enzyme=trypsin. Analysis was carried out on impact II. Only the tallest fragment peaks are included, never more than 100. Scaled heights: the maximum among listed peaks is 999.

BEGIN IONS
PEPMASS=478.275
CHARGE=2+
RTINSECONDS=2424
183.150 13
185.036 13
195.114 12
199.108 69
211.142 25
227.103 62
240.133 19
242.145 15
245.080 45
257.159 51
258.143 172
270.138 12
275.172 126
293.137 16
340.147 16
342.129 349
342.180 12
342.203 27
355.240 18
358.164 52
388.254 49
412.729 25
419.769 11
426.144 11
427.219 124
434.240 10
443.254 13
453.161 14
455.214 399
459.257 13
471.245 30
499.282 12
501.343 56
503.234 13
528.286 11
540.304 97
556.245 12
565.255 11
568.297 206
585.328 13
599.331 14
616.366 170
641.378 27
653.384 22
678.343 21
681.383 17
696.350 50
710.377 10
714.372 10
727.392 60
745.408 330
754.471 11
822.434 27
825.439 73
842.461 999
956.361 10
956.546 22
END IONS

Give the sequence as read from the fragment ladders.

The 2+ precursor ion, m/z 478.275, has neutral mass 954.535 Da.

Series: y; read from: C-terminus; start: water plus a proton (19.018):
y2 275.172: +256.154 = possibly K + Q
y3 388.254: +113.082 = L/I
y4 501.343: +113.089 = L/I
y5 616.366: +115.023 = D
y6 745.408: +129.042 = E
y7 842.461: +97.053 = P
Remainder from the last y ion to MH+: 113.08 = L/I

b ladder as read from the N-terminus, with a proton (1.007) as the base:
b2 211.142: +210.135 = possibly L/I + P
b4 455.214: +244.072 = possibly D + E, or M(+15.99) + P
b5 568.297: +113.083 = L/I
b6 681.383: +113.086 = L/I
From: last b ion; to: whole peptide (MH+ - H2O); difference: 256.15 = possibly K + Q

From these steps alone: LPEDLL(256.154 Da). Any L could be I.

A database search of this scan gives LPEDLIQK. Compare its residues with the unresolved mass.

The gap of 256.154 is QK, calculated 256.154.
The whole peptide comes to 954.539 Da, against 954.535 measured.

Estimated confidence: secure
Explained peaks:
842.461	y7
455.214	b4
342.129	PED internal
745.408	y6
568.297	b5
258.143	y2-17
616.366	y5
275.172	y2
427.219	a4
540.304	a5
825.439	y7-17
199.108	PE-28 internal
227.103	PE internal
727.392	y6-18
501.343	y4
257.159	y2-18
388.254	y3
471.245	EDLI internal
342.203	DLI internal
412.729	y7-18^2+
211.142	b2
653.384	a6
681.383	b6
183.150	a2